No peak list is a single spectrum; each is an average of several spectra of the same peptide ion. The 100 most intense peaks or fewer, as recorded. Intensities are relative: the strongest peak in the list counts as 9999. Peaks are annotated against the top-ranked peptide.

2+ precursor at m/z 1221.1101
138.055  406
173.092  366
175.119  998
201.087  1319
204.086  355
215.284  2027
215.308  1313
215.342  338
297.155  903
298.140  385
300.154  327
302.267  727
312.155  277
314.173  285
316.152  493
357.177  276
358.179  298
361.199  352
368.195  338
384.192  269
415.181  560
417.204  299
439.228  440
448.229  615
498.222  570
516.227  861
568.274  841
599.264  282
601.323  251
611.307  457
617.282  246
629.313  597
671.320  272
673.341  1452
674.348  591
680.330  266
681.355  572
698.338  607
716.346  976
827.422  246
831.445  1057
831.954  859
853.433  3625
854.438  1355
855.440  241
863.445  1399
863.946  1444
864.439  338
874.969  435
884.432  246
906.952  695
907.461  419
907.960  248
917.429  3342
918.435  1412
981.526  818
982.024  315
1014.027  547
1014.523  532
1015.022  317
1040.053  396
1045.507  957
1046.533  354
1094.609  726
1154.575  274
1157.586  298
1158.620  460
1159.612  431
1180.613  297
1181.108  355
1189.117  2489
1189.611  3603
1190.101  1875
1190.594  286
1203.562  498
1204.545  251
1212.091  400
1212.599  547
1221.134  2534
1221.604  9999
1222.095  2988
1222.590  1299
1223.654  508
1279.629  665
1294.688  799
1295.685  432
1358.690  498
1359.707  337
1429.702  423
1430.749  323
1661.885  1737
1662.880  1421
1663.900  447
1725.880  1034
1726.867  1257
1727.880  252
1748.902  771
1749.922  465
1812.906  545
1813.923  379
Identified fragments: 175.119 = y1, 361.199 = y2, 448.229 = y3, 673.341 = y5, 917.429 = y7, 1045.507 = y8, 1158.620 = y9, 1358.690 = y11, 1429.702 = y12, 1725.880 = y15, 863.445 = y15 2+, 1812.906 = y16, 906.952 = y16 2+, 1014.027 = y18 2+, 201.087 = b2, 300.154 = b3, 415.181 = b4, 516.227 = b5, 629.313 = b6, 716.346 = b7, 884.432 = b9, 1154.575 = b12, 853.433 = y7-CH4SO, 981.526 = y8-CH4SO, 1094.609 = y9-CH4SO, 1223.654 = y10-CH4SO, 1294.688 = y11-CH4SO, 671.320 = y11-NH3 2+, 1661.885 = y15-CH4SO, 831.445 = y15-CH4SO 2+, 1748.902 = y16-CH4SO, 874.969 = y16-CH4SO 2+, 982.024 = y18-CH4SO 2+, 498.222 = b5-H2O, 611.307 = b6-H2O, 698.338 = b7-H2O, 173.092 = a2, 601.323 = a6, 1189.117 = parent-CH4SO 2+, 1212.091 = parent-H2O 2+, 297.155 = internal-PAQ, 298.140 = internal-VDT-H2O, 314.173 = internal-AEL, 316.152 = internal-VDT, 368.195 = internal-PAQA, 384.192 = internal-SPAQ, 417.204 = internal-DTLS, 439.228 = internal-PAQAA, 568.274 = internal-PAQAAE, 674.348 = y5 isotope, 831.954 = y15-CH4SO 2+ isotope, 854.438 = y7-CH4SO isotope, 855.440 = y7-CH4SO 2nd isotope, 863.946 = y15 2+ isotope, 864.439 = y15 2+ 2nd isotope, 907.461 = y16 2+ isotope, 907.960 = y16 2+ 2nd isotope, 918.435 = y7 isotope, 1014.523 = y18 2+ isotope, 1015.022 = y18 2+ 2nd isotope, 1159.612 = y9 isotope, 1189.611 = parent-CH4SO 2+ isotope, 1190.101 = parent-CH4SO 2+ 2nd isotope, 1190.594 = parent-CH4SO 2+ 3rd isotope, 1212.599 = parent-H2O 2+ isotope, 1295.685 = y11-CH4SO isotope, 1359.707 = y11 isotope, 1662.880 = y15-CH4SO isotope, 1663.900 = y15-CH4SO 2nd isotope, 1726.867 = y15 isotope, 1727.880 = y15 2nd isotope, 1749.922 = y16-CH4SO isotope, 1813.923 = y16 isotope
Suggested sequence: AEVDTLSPAQAAELKPM[Oxidation]PQSWR, 0.99
Monoisotopic mass: 2440.2057 Da | Matched intensity: 68% | Backbone bonds with an ion: 17 of 21 | Species: Escherichia coli | Residues whose order the peaks leave open: A1-E2, P8-A9, P16-M17, P18-Q19

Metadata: Biological source: Escherichia coli. The fragmentation method was HCD.